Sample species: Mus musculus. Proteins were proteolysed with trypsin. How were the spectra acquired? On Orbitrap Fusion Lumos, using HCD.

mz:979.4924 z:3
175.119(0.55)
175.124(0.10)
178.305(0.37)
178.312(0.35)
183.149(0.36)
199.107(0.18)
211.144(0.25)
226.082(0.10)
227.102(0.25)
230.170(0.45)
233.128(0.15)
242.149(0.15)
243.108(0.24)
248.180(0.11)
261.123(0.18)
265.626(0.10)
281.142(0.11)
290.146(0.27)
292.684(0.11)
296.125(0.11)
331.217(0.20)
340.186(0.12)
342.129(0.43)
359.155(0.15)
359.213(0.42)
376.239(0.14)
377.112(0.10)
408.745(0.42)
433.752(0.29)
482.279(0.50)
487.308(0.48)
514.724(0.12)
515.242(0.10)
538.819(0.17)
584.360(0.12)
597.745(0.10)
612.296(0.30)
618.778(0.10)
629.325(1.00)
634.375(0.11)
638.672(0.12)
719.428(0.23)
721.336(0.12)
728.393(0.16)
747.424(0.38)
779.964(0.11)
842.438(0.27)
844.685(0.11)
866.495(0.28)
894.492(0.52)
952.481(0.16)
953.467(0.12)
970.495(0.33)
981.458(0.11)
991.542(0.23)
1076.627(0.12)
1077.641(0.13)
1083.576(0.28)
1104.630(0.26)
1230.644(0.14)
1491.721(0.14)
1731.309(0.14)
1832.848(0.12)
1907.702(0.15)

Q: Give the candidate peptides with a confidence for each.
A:
1) EK(+229.16)PYFPIPEDC(+57.02)TFIQNVPLEDR [near certain, 98%]

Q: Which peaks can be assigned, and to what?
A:
629.325 y5
175.119 y1
894.492 b5
487.308 b2
230.170 cleaved tag
342.129 int. PED
747.424 b4
183.149 int. PI-CO
970.495 y8
612.296 y5-NH3
1083.576 y9
866.495 a5
842.438 y7
290.146 y2
1104.630 b7
211.144 int. PI
227.102 int. PE
243.108 int. QN
991.542 b6
719.428 a4
199.107 int. PE-CO
261.123 int. PY
952.481 y8-H2O
728.393 y6
233.128 int. PY-CO
242.149 int. IQ
1230.644 y10
1491.721 y12
584.360 b3
340.186 int. IPE
1832.848 y15
1076.627 a7
953.467 y8-NH3
292.684 b3++
515.242 y4-NH3
377.112 int. DC(+57.02)T

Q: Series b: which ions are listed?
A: b2, b3, b4, b5, b6 and b7.

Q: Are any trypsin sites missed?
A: None.